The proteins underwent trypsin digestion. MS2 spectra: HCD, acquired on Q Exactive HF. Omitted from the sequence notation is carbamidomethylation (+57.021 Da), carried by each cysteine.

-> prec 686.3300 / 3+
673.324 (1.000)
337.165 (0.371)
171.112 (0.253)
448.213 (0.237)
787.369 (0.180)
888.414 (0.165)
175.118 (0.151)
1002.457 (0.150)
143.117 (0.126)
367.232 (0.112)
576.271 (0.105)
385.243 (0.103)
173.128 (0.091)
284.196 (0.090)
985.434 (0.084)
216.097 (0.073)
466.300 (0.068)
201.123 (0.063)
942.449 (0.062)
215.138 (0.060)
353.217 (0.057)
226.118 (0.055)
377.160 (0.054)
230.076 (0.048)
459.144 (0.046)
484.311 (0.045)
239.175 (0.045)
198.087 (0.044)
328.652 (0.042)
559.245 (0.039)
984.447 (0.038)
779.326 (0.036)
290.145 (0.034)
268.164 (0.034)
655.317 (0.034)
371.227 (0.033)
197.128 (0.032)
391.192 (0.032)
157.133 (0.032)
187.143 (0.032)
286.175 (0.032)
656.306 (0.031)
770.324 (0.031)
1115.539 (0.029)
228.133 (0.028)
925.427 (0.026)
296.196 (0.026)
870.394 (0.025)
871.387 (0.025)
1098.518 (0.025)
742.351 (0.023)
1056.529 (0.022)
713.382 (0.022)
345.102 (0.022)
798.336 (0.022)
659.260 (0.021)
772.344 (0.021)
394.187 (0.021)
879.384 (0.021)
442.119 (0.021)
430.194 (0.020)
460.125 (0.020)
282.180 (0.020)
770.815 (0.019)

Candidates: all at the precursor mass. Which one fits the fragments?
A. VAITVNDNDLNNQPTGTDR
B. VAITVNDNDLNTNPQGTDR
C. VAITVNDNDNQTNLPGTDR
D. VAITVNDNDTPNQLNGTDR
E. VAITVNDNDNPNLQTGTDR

Final answer: B, VAITVNDNDLNTNPQGTDR. The number of matched b and y ions is 13 for A, 18 for B, 11 for C, 11 for D and 11 for E.

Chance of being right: 0.99
Fragment ions: a2 143.117 | b2 171.112 | internal TV-CO 173.128 | y1 175.118 | internal IT-CO 187.143 | internal IT-H2O 197.128 | internal TV 201.123 | internal IT 215.138 | y4-NH3++ 216.097 | internal PQ 226.118 | internal LN 228.133 | internal ND 230.076 | internal AIT-H2O 268.164 | b3 284.196 | internal AIT 286.175 | y2 290.145 | y6-NH3++ 328.652 | y6++ 337.165 | internal DND 345.102 | b4-H2O 367.232 | b4 385.243 | y3 391.192 | y7++ 394.187 | internal TVND 430.194 | y4 448.213 | internal NDND 459.144 | b5-H2O 466.300 | b5 484.311 | y5-NH3 559.245 | y5 576.271 | y6-H2O 655.317 | y6 673.324 | b7 713.382 | y7 787.369 | y8-NH3 871.387 | y8 888.414 | b9-NH3 925.427 | b9 942.449 | y9-H2O 984.447 | y9-NH3 985.434 | y9 1002.457 | y10-NH3 1098.518 | y10 1115.539